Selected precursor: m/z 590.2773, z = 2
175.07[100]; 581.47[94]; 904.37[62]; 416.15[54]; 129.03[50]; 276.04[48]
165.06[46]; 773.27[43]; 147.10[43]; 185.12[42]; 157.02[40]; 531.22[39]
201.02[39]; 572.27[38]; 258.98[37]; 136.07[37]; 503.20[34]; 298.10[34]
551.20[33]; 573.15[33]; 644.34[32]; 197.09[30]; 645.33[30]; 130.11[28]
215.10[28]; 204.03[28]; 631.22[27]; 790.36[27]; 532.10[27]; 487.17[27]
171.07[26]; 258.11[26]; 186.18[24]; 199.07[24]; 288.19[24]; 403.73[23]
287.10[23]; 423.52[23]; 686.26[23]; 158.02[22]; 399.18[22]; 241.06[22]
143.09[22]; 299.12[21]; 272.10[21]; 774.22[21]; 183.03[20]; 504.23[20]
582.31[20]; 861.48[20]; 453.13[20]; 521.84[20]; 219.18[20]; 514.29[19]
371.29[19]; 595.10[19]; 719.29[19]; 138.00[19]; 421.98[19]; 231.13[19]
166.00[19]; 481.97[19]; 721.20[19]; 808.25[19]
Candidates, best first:
#1 M[Oxidation]QMEIDQLR, 99%
Modified residues: oxidation on M1; Formula: C47H82N14O17S2; Monoisotopic mass: 1178.5424 Da; Intensity explained: 34%; Order not shown by the fragments: M1-Q2
Fragment matches: y1-H2O (157.02), y1 (175.07), b2-H2O (258.11), b2-NH3 (258.98), b2 (276.04), y2 (288.19), y3-NH3 (399.18), y3 (416.15), y4 (531.22), precursor-H2O²⁺ (581.47), b5-H2O (631.22), y5 (644.34), y6 (773.27), y6 isotope (774.22), y7 (904.37)

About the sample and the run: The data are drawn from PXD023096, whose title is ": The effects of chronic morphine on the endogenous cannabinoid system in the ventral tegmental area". This one is from Rattus norvegicus. Experimental condition: strain: Sprague Dawley; material: ventral tegmental area tissue; extract: RIPA lysate, SDS-PAGE in-gel trypsin digest. The peptides were measured on Orbitrap Fusion Lumos. Fragments were measured at unit resolution, so match them within 0.5 m/z.